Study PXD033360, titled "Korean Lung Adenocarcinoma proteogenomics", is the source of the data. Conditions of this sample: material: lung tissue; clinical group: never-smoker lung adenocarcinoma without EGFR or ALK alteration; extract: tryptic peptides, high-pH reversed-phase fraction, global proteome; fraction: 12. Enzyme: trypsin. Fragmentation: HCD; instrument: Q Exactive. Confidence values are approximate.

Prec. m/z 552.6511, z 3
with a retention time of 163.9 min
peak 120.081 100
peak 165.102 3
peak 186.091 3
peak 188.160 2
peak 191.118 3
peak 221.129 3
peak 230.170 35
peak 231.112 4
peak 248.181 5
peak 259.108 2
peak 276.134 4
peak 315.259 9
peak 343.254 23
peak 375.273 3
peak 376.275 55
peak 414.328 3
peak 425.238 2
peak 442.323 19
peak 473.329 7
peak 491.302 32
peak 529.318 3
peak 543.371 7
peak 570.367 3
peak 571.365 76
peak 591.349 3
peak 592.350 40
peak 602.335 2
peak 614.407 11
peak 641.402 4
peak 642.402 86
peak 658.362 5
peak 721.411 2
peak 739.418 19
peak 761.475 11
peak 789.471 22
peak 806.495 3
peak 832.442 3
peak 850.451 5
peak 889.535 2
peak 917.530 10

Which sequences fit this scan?
  (tmt)-LVQ(deam)AFQFTDK(tmt) (near certain, 99%)

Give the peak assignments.
120.081 F immonium | 642.402 b4 | 571.365 b3 | 376.275 y1 | 592.350 y3 | 230.170 tag ion | 491.302 y2 | 343.254 b1 | 789.471 b5 | 739.418 y4 | 442.323 b2 | 761.475 a5 | 614.407 a4 | 917.530 b6 | 315.259 a1 | 543.371 a3 | 850.451 y5-NH3 | 276.134 internal-FQ | 414.328 a2 | 721.411 y4-H2O | 425.238 y5-H2O++ | 889.535 a6